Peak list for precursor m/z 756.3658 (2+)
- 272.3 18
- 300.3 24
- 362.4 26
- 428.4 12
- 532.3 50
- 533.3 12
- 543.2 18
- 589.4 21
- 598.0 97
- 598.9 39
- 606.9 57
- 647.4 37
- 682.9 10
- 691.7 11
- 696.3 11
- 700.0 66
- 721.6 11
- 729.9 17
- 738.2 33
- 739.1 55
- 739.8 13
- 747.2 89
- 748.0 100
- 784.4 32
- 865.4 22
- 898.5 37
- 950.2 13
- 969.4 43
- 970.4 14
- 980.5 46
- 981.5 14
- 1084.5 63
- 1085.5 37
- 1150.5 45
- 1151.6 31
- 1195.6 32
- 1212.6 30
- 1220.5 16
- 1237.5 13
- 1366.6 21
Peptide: LWQDANHDGISQK [firm]
PTMs: none
Chemical formula: C65H98N20O22
Theoretical neutral mass: 1510.7165 Da
Error: +0.4 ppm
Bonds covered: 10 of 12
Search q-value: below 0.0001
Order not fixed by the main ion series: G9-I10, Q12-K13
Fragment annotation:
- 272.3 18 = a2
- 300.3 24 = b2
- 362.4 26 = y3
- 428.4 12 = b3
- 532.3 50 = y5
- 533.3 12 = y5 M+1
- 543.2 18 = b4 or y10++
- 589.4 21 = none
- 598.0 97 = none
- 598.9 39 = none
- 606.9 57 = y11++
- 647.4 37 = y6
- 682.9 10 = none
- 691.7 11 = none
- 696.3 11 = none
- 700.0 66 = y12++
- 721.6 11 = none
- 729.9 17 = none
- 738.2 33 = none
- 739.1 55 = none
- 739.8 13 = none
- 747.2 89 = precursor-H2O++
- 748.0 100 = none
- 784.4 32 = y7
- 865.4 22 = b7
- 898.5 37 = y8
- 950.2 13 = none
- 969.4 43 = y9
- 970.4 14 = y9 M+1
- 980.5 46 = b8
- 981.5 14 = b8 M+1
- 1084.5 63 = y10
- 1085.5 37 = y10 M+1
- 1150.5 45 = b10
- 1151.6 31 = b10 M+1
- 1195.6 32 = none
- 1212.6 30 = y11
- 1220.5 16 = b11-NH3
- 1237.5 13 = b11
- 1366.6 21 = none

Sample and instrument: The study's record names Bathymodiolus thermophilus and Bathymodiolus azoricus. Experimental condition: material: gill tissue. Proteins were digested with trypsin. Fragment m/z values are accurate only to about 0.5.